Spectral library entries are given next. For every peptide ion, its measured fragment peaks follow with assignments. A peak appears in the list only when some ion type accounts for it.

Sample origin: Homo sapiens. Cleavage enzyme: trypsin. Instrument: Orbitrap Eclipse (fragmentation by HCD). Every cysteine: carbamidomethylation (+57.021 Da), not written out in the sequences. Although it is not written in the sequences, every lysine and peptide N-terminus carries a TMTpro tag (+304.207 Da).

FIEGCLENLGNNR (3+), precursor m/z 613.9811
158.092 (58) y1-NH3
175.118 (219) y1
215.138 (66) internal IE-CO
218.058 (57) internal GC
226.081 (70) internal EN-H2O
243.133 (141) internal IE
244.092 (61) internal EN
272.134 (71) y2-NH3
289.161 (72) y2
305.213 (139) tag ion
386.177 (64) y3-NH3
403.203 (140) y3
424.286 (162) a1
443.198 (77) y4-NH3
452.281 (735) b1
460.225 (1000) y4
537.371 (66) a2
565.365 (833) b2
573.308 (374) y5
670.331 (277) y6-NH3
687.350 (752) y6
694.407 (607) b3
751.428 (427) b4
798.383 (121) y7-H2O
799.367 (239) y7-NH3
816.393 (662) y7
883.463 (260) a5
893.450 (63) b5-H2O
911.458 (697) b5
929.476 (294) y8
1024.541 (92) b6
1146.528 (61) y10
Est. probability: 0.99

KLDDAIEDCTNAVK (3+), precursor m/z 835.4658
305.213 (178) tag ion
425.805 (74) b2^2
451.318 (1000) y1
483.316 (181) b3^2
540.829 (562) b4^2
550.387 (427) y2
576.348 (486) b5^2
621.424 (233) y3
632.890 (380) b6^2
697.409 (206) b7^2
735.466 (294) y4
754.924 (466) b8^2
876.455 (118) b10-H2O^2
885.463 (105) b10^2
942.485 (289) b11^2
978.001 (150) b12^2
996.545 (109) y6
1080.650 (157) b4
1111.571 (168) y7
1151.685 (124) b5
1240.611 (115) y8
1264.765 (81) b6
1508.838 (84) b8
1539.759 (74) y11
Est. probability: 0.99

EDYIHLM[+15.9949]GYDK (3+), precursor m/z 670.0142
110.071 (696) imm. H
223.154 (96) internal IH-CO
251.149 (112) internal IH
434.254 (70) b1
451.319 (319) y1
481.747 (446) b5^2
549.282 (453) b2
566.344 (215) y2
611.805 (79) b7^2
640.317 (89) b8^2
684.347 (166) a3
712.344 (746) b3
729.410 (71) y3
786.429 (276) y4
797.433 (143) a4
825.428 (1000) b4
869.464 (230) y5-CH4SO
962.487 (73) b5
982.543 (84) y6-CH4SO
1119.608 (78) y7-CH4SO
Est. probability: 0.99

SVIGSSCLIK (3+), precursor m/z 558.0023
246.126 (58) internal CL-CO
248.069 (24) internal SC
274.121 (25) internal CL
305.213 (73) tag ion
392.245 (91) b1
451.318 (1000) y1
463.318 (40) a2
473.302 (32) b2-H2O
491.313 (425) b2
564.402 (713) y2
576.402 (24) a3
604.397 (347) b3
661.418 (325) b4
677.485 (167) y3
720.455 (31) a5
730.439 (94) b5-H2O
748.449 (163) b5
807.486 (21) a6
817.471 (166) b6-H2O
835.482 (100) b6
837.515 (42) y4
967.517 (57) a7
977.501 (56) b7-H2O
995.511 (170) b7
1108.595 (62) b8
Est. probability: 0.99